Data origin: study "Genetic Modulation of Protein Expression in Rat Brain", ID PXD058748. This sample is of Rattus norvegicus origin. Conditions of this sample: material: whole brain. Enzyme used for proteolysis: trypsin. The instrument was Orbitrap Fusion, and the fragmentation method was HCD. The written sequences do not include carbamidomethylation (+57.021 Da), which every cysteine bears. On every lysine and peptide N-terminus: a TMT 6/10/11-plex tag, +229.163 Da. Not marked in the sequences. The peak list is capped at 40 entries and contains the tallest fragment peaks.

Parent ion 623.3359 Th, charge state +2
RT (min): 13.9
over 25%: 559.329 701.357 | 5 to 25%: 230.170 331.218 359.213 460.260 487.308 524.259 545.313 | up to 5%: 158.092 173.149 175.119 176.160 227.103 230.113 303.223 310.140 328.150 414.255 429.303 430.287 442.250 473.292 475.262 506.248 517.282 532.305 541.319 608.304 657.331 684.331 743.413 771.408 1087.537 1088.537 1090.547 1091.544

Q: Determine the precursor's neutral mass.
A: Evaluating 2 × (m/z − 1.00728) gives 1244.657 Da.

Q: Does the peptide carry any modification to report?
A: Modifications to report: none.

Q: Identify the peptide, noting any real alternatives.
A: {"TVDPETQAR": "99%"}

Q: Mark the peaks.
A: y6 701.36, b3 545.31, b1 331.22, cleaved tag 230.17, y1 175.12, y4 475.26, b5 771.41, b2 430.29, y6-NH3 684.33, a1 303.22, y1-NH3 158.09, a5 743.41, int(PET-H2O) 310.14, int(PET) 328.15